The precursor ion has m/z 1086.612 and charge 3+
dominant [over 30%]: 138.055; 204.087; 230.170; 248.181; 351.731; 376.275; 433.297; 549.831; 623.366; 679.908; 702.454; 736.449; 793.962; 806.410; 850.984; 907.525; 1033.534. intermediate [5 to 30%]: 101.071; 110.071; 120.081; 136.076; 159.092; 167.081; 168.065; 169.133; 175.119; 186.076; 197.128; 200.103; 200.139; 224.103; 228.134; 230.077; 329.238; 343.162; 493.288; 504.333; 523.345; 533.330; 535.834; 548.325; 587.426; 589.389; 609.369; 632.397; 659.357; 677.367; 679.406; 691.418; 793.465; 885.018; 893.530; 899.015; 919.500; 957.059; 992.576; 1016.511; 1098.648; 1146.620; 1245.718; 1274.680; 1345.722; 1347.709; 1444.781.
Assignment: [TMT6plex]-K[TMT6plex]DPEGLFLLDNIVAQINIEEDGK[TMT6plex]
Estimated confidence: 0.99
Alternative assignments: none in contention
Mods: a TMT 6/10/11-plex tag on the N-terminus, a TMT 6/10/11-plex tag on K1 and a TMT 6/10/11-plex tag on K23
Theoretical neutral mass: 3256.8163 Da
Explained intensity: 74%
Bonds covered: 20 of 22
Protein's organism: Oreochromis niloticus
Neutral mass: 3256.814 Da
Order taken from the database: P3-G5
Ion assignments: imm(Q) 101.07 | imm(F) 120.08 | int(AQ) 200.10 | int(NI-28) 200.14 | int(NI) 228.13 | int(DN) 230.08 | intact tag 230.17 | int(LDN) 343.16 | b2^2+ 351.73 | y1 376.28 | y2 433.30 | b5^2+ 493.29 | y3 548.33 | b6^2+ 549.83 | b1 587.43 | b7^2+ 623.37 | y4-18 659.36 | y4 677.37 | b8^2+ 679.91 | b2 702.45 | b9^2+ 736.45 | b10^2+ 793.96 | y5 806.41 | b11^2+ 850.98 | b12-17^2+ 899.02 | b12^2+ 907.53 | y6 919.50 | b13^2+ 957.06 | b14^2+ 992.58 | y7-17 1016.51 | y7 1033.53 | b6 1098.65 | y8 1146.62 | b7 1245.72 | y9 1274.68 | y10 1345.72 | y11 1444.78

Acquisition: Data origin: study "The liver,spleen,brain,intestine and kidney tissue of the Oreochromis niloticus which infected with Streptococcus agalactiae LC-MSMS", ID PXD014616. Sample origin: Oreochromis niloticus niloticus. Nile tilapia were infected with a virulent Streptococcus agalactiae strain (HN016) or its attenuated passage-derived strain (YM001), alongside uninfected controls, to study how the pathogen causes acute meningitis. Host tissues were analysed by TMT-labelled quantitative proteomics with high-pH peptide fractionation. Recorded for this sample: fraction: 10. Cleavage enzyme: trypsin. Precursors were fragmented using HCD; instrument: Q Exactive.